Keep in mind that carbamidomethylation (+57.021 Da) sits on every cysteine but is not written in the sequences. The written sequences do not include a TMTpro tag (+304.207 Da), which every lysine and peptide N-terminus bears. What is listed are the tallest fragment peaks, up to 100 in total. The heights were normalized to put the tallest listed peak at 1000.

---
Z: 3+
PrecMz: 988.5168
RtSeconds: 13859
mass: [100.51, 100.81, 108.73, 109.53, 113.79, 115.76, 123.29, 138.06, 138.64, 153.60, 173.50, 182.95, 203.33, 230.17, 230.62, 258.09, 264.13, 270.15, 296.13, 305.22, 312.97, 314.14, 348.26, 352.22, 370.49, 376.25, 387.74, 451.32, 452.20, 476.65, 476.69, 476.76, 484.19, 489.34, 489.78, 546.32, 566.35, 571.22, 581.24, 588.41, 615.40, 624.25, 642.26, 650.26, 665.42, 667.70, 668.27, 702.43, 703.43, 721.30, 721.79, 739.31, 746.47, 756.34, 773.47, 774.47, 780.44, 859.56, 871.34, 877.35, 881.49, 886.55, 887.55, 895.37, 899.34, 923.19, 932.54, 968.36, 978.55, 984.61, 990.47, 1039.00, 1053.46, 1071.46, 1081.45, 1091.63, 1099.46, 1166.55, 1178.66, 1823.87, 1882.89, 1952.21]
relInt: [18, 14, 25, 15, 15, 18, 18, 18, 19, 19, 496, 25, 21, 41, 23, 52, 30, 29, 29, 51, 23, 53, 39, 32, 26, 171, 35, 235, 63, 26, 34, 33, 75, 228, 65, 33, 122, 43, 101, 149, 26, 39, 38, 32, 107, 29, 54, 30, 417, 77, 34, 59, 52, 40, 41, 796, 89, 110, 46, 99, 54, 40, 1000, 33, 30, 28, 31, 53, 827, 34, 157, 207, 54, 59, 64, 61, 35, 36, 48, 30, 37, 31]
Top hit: AIVDALPPPCESACSLPTDVDK
Reliability: 99%
Modified residues: only the fixed ones | Chemical formula: C116[13C]14H213N27[15N]4O42S2 | Monoisotopic mass: 2962.5277 Da | Precursor mass error: +0.3 ppm | Matched intensity: 72% | Cleavages seen: 16 of 21 | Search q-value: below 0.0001 | From protein: Inorganic pyrophosphatase (Ppa1, Q9D819) | Position in protein: 261-282 | Species: Mus musculus | Neutral mass: 2962.529 Da | Order taken from the database: P9-C14
Matched peaks:
| m/z | ion |
|---|---|
| 258.09 | internal-PC |
| 296.13 | internal-PTD-18 |
| 305.22 | tag ion |
| 314.14 | internal-PTD |
| 348.26 | a1 |
| 376.25 | b1 |
| 451.32 | y1 |
| 452.20 | internal-PPPC |
| 484.19 | internal-PPCE |
| 489.34 | b2 |
| 489.78 | y6^2 |
| 546.32 | y7^2 |
| 566.35 | y2 |
| 571.22 | internal-PPCES |
| 581.24 | internal-PPPCE |
| 588.41 | b3 |
| 642.26 | internal-PPCESA |
| 665.42 | y3 |
| 668.27 | internal-PPPCES |
| 703.43 | b4 |
| 746.47 | a5 |
| 774.47 | b5 |
| 780.44 | y4 |
| 859.56 | a6 |
| 881.49 | y5 |
| 887.55 | b6 |
| 978.55 | y6 |
| 984.61 | b7 |
| 990.47 | y15^2 |
| 1039.00 | y16^2 |
| 1091.63 | y7 |
| 1178.66 | y8 |
| 1882.89 | y14 |

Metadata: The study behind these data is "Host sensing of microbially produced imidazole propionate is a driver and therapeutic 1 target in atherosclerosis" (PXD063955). Species of origin: Mus musculus. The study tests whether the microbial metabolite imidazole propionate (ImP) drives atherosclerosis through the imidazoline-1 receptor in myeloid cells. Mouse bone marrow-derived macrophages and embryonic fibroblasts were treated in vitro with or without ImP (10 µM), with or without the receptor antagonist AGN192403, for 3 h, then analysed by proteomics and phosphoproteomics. enzyme=trypsin. Instrument = Orbitrap Fusion; fragmentation = HCD.